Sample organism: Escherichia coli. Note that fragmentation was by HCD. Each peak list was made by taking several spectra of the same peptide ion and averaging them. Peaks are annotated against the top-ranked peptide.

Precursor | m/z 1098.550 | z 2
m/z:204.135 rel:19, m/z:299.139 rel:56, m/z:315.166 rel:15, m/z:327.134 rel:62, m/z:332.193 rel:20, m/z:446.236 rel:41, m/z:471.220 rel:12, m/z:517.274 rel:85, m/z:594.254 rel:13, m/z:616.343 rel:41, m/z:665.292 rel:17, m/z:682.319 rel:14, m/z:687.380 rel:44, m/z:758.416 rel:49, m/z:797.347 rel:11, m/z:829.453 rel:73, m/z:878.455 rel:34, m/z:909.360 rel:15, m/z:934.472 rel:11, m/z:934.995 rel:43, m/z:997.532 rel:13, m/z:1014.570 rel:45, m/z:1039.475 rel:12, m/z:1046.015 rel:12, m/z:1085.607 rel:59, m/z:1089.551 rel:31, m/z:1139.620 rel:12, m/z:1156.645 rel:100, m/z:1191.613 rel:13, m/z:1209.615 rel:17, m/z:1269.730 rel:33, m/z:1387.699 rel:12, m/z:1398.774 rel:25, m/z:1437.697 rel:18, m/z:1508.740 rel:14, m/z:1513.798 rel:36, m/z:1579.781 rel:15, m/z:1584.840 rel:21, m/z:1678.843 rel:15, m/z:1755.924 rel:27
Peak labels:
| m/z | ion |
|---|---|
| 204.135 | y2 |
| 332.193 | y3 |
| 446.236 | y4 |
| 517.274 | y5 |
| 616.343 | y6 |
| 687.380 | y7 |
| 758.416 | y8 |
| 829.453 | y9 |
| 327.134 | b2 |
| 682.319 | b6 |
| 797.347 | b7 |
| 1039.475 | b9 |
| 315.166 | y3-NH3 |
| 594.254 | b5-NH3 |
| 665.292 | b6-NH3 |
| 909.360 | b8-NH3 |
| 299.139 | a2 |
| 1089.551 | parent-H2O(2+) |
ID: YYLGNADEIAAK(cm)AAAVANQGK
Probability: 99%
Modified residues: carboxymethylation on K12
Molecular formula: C96H150N26O33
Monoisotopic mass: 2195.0859 Da
Matched intensity: 51%
Protein match: 2,3-bisphosphoglycerate-dependent phosphoglycerate mutase (gpmA, P62707)
Species: Escherichia coli